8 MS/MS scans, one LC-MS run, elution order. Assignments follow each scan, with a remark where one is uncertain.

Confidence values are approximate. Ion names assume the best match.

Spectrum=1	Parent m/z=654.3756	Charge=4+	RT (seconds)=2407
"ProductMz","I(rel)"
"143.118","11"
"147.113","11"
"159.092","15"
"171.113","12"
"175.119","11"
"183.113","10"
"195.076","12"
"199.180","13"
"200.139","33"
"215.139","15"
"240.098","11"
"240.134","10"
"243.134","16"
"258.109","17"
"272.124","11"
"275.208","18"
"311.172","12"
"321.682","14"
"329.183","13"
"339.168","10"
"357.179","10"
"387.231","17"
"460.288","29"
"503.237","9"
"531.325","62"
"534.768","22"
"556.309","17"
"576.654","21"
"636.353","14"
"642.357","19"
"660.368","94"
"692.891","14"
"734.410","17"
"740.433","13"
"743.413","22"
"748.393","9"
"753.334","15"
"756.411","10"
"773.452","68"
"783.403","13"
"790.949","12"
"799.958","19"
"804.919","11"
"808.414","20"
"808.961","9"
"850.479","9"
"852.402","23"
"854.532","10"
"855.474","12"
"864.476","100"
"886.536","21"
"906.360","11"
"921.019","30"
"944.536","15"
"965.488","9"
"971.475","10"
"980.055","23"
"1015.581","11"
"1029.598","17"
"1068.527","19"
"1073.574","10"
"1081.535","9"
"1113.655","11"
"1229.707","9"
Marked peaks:
* 143.118 = internal VA-28
* 147.113 = y1
* 171.113 = internal VA
* 183.113 = b2-17
* 200.139 = b2
* 215.139 = internal TL
* 240.098 = internal EQ-18
* 243.134 = internal LE
* 258.109 = internal EQ
* 275.208 = y2
* 311.172 = b3-18
* 321.682 = y6-18(2+)
* 329.183 = b3
* 339.168 = internal EQV-18
* 357.179 = internal EQV
* 387.231 = y7(2+)
* 460.288 = y4
* 531.325 = y5
* 556.309 = b5
* 576.654 = b16(3+)
* 636.353 = b12(2+)
* 642.357 = y6-18
* 660.368 = y6
* 692.891 = b13(2+)
* 734.410 = b14-18(2+)
* 740.433 = y13(2+)
* 743.413 = b14(2+)
* 773.452 = y7
* 790.949 = b15-18(2+)
* 799.958 = b15(2+)
* 808.961 = y14(2+)
* 855.474 = b16-18(2+)
* 864.476 = b16(2+)
* 886.536 = y8
* 921.019 = b17(2+)
* 944.536 = y17(2+)
* 980.055 = y18(2+)
* 1015.581 = y9
* 1029.598 = y19(2+)
* 1229.707 = y11
Ranked matches:
1. AKEQVVAGTLHHLTLEILEAGQKK at M+1 (0.99)

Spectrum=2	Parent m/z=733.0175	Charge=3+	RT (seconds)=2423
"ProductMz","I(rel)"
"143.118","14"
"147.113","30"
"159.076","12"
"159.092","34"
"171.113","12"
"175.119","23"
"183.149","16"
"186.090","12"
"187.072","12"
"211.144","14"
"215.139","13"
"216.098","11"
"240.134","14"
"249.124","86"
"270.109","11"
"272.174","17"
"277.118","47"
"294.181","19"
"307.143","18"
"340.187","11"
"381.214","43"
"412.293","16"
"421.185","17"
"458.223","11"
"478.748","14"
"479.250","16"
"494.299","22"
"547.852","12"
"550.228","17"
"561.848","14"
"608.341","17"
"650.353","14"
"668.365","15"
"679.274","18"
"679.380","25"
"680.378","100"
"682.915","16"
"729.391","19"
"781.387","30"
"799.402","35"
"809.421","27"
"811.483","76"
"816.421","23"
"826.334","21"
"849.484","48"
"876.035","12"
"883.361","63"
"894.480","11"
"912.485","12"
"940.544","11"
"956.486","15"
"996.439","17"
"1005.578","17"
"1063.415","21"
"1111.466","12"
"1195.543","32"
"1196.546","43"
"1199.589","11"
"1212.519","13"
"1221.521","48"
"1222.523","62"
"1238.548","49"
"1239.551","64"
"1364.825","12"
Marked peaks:
* 147.113 = y1
* 307.143 = y2
* 340.187 = internal EPI
* 421.185 = y3
* 458.223 = b4
* 550.228 = y4
* 650.353 = b6-18
* 668.365 = b6
* 679.274 = y5
* 781.387 = b7-18
* 799.402 = b7
* 826.334 = y6
* 883.361 = y7
* 894.480 = b8-18
* 912.485 = b8
* 996.439 = y8
* 1111.466 = y9
* 1199.589 = b11
* 1212.519 = y10
Ranked matches:
1. EAKEPIMIATDLGFEENC(+57.02)K at M+2 (0.99)

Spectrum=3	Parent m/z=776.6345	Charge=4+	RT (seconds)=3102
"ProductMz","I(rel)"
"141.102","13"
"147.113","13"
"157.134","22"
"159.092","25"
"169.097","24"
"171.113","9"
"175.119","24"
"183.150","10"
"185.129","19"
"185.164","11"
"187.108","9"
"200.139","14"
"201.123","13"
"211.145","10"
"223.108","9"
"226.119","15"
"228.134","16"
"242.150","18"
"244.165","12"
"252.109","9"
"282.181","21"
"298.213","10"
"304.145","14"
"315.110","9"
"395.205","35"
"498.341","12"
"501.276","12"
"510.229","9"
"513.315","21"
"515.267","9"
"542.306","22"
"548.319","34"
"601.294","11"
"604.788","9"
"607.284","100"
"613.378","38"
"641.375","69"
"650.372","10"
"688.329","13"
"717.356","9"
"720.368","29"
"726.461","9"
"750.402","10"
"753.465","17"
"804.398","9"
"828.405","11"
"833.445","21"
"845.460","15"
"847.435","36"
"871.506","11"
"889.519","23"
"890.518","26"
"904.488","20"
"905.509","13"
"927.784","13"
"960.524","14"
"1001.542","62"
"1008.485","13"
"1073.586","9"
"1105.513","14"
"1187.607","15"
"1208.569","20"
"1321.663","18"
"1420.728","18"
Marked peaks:
* 157.134 = a2
* 175.119 = y1
* 185.129 = b2
* 282.181 = internal PAL
* 298.213 = b3
* 304.145 = y5(2+)
* 395.205 = y3
* 501.276 = y9(2+)
* 510.229 = y4
* 604.788 = b11(2+)
* 607.284 = y5
* 720.368 = y6
* 833.445 = y7
* 904.488 = y8
* 1001.542 = y9
* 1187.607 = y11
* 1208.569 = b11
* 1321.663 = b12
* 1420.728 = b13
Ranked matches:
1. ALIAALEHNC(+57.02)DLVNMSYGEPALLPDYGR at M+1 (0.95)

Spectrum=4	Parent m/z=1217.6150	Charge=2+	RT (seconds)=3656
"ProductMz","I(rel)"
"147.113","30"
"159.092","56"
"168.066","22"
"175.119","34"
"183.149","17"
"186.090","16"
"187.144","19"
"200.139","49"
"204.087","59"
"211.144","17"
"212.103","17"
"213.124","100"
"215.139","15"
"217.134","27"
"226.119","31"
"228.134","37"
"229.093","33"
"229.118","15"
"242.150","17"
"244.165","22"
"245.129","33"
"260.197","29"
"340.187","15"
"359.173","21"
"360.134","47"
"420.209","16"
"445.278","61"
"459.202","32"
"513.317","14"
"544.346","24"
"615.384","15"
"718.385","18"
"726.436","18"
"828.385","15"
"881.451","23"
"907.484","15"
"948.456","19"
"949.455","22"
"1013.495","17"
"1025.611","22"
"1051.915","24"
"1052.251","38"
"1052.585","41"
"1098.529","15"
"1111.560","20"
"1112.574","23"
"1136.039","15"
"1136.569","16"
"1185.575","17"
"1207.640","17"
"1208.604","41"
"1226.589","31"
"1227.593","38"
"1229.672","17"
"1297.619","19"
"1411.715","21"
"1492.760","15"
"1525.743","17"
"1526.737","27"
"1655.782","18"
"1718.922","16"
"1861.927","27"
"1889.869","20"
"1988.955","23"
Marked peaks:
* 147.113 = y1
* 260.197 = y2
* 445.278 = y4
* 544.346 = y5
* 615.384 = y6
* 718.385 = b6
* 881.451 = b7
* 907.484 = y8
* 1111.560 = b9
* 1226.589 = b10
* 1227.593 = b10 M+1
* 1297.619 = b11
* 1525.743 = b13
* 1526.737 = b13 M+1
Ranked matches:
1. RGYEVLYMVDAIDEYAVGQLK at M+2 (0.99)

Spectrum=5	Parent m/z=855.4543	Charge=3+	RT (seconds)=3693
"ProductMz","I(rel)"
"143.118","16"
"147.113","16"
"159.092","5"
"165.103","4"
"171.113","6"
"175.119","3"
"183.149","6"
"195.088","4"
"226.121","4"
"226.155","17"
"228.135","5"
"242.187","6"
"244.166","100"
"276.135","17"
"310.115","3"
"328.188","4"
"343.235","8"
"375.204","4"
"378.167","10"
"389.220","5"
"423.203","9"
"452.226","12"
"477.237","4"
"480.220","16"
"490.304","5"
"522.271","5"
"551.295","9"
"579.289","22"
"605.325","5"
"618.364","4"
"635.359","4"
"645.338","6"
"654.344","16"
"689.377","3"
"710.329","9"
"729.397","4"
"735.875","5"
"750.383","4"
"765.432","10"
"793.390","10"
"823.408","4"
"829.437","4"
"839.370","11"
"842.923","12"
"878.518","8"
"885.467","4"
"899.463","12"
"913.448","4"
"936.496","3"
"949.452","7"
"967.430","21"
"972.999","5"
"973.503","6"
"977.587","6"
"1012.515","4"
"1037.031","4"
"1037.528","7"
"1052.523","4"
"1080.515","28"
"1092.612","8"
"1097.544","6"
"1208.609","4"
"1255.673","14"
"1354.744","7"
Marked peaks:
* 143.118 = a2
* 147.113 = y1
* 171.113 = b2
* 195.088 = internal GH
* 226.155 = y2-18
* 242.187 = internal LK
* 244.166 = y2
* 276.135 = internal FQ
* 310.115 = internal DGH
* 328.188 = internal DVI
* 343.235 = y3
* 375.204 = internal QFV
* 378.167 = internal VYD
* 389.220 = internal IFQ
* 423.203 = internal FQF
* 452.226 = a5
* 477.237 = internal VYDV
* 480.220 = b5
* 490.304 = y4
* 522.271 = internal FQFV
* 551.295 = a6
* 579.289 = b6
* 618.364 = y5
* 645.338 = b12-18(2+)
* 654.344 = b12(2+)
* 710.329 = b7
* 735.875 = b13(2+)
* 765.432 = y6
* 793.390 = b14(2+)
* 839.370 = b8
* 842.923 = b15(2+)
* 878.518 = y7
* 899.463 = b16(2+)
* 967.430 = b9
* 972.999 = b17(2+)
* 973.503 = b17(2+) M+1
* 977.587 = y8
* 1037.031 = b18(2+)
* 1037.528 = b18(2+) M+1
* 1052.523 = a10
* 1080.515 = b10
* 1092.612 = y9
* 1208.609 = b11
* 1255.673 = y10
* 1354.744 = y11
Ranked matches:
1. GLDGHVMEQLKVYDVIFQFVPK at M+2 (0.99)

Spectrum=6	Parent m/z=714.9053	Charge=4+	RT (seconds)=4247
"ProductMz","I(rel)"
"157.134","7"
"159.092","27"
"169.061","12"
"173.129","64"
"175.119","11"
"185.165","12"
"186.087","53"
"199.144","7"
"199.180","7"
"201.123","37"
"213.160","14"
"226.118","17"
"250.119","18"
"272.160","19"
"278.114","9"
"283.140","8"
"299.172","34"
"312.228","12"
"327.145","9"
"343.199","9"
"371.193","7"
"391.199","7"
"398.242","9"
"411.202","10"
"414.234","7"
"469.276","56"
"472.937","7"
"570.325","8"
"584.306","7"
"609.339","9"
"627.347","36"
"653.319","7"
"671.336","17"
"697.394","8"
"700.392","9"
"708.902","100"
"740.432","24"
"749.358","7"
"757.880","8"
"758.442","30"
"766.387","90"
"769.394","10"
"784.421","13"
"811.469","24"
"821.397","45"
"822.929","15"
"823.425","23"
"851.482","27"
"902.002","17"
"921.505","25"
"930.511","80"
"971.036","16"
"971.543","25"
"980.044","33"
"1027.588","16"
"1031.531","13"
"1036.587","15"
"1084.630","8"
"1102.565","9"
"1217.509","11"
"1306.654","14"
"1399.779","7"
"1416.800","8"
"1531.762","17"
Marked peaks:
* 159.092 = immonium W
* 173.129 = a2
* 175.119 = y1
* 185.165 = internal LV-28
* 201.123 = b2
* 213.160 = internal LV
* 272.160 = b3
* 299.172 = internal ALN
* 343.199 = b4
* 371.193 = internal GAEI
* 414.234 = b5
* 472.937 = y12(3+)
* 671.336 = b8
* 700.392 = y12-17(2+)
* 708.902 = y12(2+)
* 758.442 = y13(2+)
* 784.421 = b9
* 851.482 = y14(2+)
* 902.002 = y15(2+)
* 921.505 = y16-18(2+)
* 930.511 = y16(2+)
* 971.036 = y17-18(2+)
* 971.543 = y17-18(2+) M+1
* 980.044 = y17(2+)
* 1027.588 = y18-18(2+)
* 1036.587 = y18(2+)
* 1399.779 = y12-17
* 1416.800 = y12
Ranked matches:
1. SLAAAGAEILVGTWVPALNIFETSLRR at M+1 (0.99)

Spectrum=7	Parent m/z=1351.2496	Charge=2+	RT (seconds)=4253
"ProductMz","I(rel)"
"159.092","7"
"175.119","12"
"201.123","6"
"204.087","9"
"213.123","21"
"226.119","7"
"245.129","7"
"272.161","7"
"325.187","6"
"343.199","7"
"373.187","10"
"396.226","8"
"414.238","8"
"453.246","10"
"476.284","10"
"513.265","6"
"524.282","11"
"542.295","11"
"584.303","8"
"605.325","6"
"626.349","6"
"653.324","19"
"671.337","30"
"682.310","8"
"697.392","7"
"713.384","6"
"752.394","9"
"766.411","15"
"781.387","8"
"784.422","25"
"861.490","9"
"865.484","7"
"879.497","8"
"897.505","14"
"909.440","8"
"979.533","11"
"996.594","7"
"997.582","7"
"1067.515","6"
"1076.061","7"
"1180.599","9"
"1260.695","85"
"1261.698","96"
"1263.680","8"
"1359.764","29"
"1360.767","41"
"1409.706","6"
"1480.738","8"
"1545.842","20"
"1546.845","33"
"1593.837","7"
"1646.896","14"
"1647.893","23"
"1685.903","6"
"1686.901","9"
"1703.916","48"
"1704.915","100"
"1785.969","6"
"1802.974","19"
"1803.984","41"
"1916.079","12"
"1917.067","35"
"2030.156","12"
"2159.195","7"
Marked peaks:
* 159.092 = immonium W
* 175.119 = y1
* 201.123 = b2
* 272.161 = b3
* 325.187 = b4-18
* 343.199 = b4
* 396.226 = b5-18
* 414.238 = b5
* 453.246 = b6-18
* 476.284 = y4
* 524.282 = b7-18
* 542.295 = b7
* 605.325 = y5
* 653.324 = b8-18
* 671.337 = b8
* 752.394 = y6
* 766.411 = b9-18
* 784.422 = b9
* 865.484 = y7
* 879.497 = b10-18
* 897.505 = b10
* 979.533 = y8
* 1260.695 = y11
* 1261.698 = y11 M+1
* 1359.764 = y12
* 1360.767 = y12 M+1
* 1545.842 = y13
* 1546.845 = y13 M+1
* 1646.896 = y14
* 1647.893 = y14 M+1
* 1685.903 = y15-18
* 1686.901 = y15-17
* 1703.916 = y15
* 1704.915 = y15 M+1
* 1785.969 = y16-17
* 1802.974 = y16
* 1803.984 = y16 M+1
* 1916.079 = y17
* 1917.067 = y17 M+1
Ranked matches:
1. SLAAAGAEILVGTWVPALNIFETSLR at M+2 (0.99)

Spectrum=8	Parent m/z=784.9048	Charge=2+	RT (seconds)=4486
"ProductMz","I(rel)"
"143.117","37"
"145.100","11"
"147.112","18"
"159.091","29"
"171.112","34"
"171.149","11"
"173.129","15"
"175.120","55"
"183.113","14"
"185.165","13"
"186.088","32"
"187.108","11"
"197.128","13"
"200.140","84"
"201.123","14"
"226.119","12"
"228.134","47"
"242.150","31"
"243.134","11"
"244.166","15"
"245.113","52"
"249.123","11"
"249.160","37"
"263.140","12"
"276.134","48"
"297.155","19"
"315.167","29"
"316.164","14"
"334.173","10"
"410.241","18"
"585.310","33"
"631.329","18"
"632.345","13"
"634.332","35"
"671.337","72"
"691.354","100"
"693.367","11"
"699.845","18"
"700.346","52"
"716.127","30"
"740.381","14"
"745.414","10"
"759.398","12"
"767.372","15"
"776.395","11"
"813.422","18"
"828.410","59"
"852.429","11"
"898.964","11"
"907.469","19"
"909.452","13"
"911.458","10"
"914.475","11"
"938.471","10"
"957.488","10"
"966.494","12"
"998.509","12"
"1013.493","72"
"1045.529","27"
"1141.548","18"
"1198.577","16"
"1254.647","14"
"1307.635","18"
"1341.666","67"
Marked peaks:
* 173.129 = internal SL-28
* 175.120 = y1
* 183.113 = internal SL-18
* 186.088 = internal QG
* 187.108 = internal VS
* 200.140 = a2
* 201.123 = internal SL
* 228.134 = b2
* 242.150 = internal LQ
* 276.134 = internal FQ
* 297.155 = b3-18
* 315.167 = b3
* 410.241 = b4-18
* 634.332 = y5
* 671.337 = y12(2+)
* 691.354 = y6
* 776.395 = precursor-17(2+)
* 828.410 = y7
* 938.471 = y8-18
* 1013.493 = y9
* 1141.548 = y10
* 1254.647 = y11
* 1307.635 = b12
* 1341.666 = y12
Ranked matches:
1. (+57.02)-AVSLQGQHGPFQSR (0.55)
2. something else (0.45)

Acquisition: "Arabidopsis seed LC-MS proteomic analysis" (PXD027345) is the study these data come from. Origin (species): Arabidopsis thaliana. The study follows total protein levels in Arabidopsis seeds at five physiological stages of germination: dry seed and 6, 26, 48 and 72 hours after imbibition, each in three biological replicates. The proteome was compared with total and polysome-associated mRNA from the same extracts to test whether changes in polysome association precede changes in protein abundance. Conditions of this sample: strain: Columbia-0; material: germinating seeds; genotype: wild type; extract: total protein, chloroform/methanol precipitation, tryptic digest. The enzyme used for digestion was trypsin. These are HCD spectra acquired on Q Exactive HF.